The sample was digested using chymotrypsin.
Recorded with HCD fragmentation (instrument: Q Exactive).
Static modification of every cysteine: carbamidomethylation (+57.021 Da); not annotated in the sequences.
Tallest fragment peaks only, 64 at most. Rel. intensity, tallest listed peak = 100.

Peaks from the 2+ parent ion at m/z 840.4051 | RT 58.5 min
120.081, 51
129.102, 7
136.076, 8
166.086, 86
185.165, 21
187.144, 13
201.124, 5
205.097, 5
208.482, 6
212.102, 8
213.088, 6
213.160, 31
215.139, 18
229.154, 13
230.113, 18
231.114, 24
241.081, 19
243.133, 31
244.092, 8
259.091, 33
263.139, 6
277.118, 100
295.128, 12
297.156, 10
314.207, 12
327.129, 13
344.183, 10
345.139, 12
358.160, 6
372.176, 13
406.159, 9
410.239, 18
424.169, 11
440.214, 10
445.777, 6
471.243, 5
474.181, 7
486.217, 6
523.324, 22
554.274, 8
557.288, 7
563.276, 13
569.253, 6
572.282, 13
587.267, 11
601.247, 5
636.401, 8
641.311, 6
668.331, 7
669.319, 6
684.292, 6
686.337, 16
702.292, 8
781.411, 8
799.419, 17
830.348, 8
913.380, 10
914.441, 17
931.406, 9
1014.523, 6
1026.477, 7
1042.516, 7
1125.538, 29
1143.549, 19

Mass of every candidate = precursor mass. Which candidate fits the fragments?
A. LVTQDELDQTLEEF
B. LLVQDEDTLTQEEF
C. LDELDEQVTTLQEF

A: LVTQDELDQTLEEF. b and y ions matched: 11 for A, 4 for B and 4 for C.

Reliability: 99%
Ion assignments: {"y1": 166.086, "y2": 295.128, "y3": 424.169, "b2": 213.160, "b3": 314.207, "b5": 557.288, "b6": 686.337, "b7": 799.419, "b8": 914.441, "b9": 1042.516, "b10": 1143.549, "y2-H2O": 277.118, "y3-H2O": 406.159, "b6-H2O": 668.331, "b6-NH3": 669.319, "b7-H2O": 781.411, "b10-H2O": 1125.538, "a2": 185.165, "int(TL-CO)": 187.144, "int(VT)": 201.124, "int(TQ-H2O)": 212.102, "int(TL)": 215.139, "int(TQ)": 230.113, "int(EE-H2O)": 241.081, "int(EL)": 243.133, "int(QD)": 244.092, "int(EE)": 259.091, "int(TQD-H2O)": 327.129, "int(TLE)": 344.183, "int(TQD)": 345.139, "int(DEL)": 358.160, "int(LEE)": 372.176, "int(TQDE)": 474.181, "int(QDEL)": 486.217, "imm F": 120.081}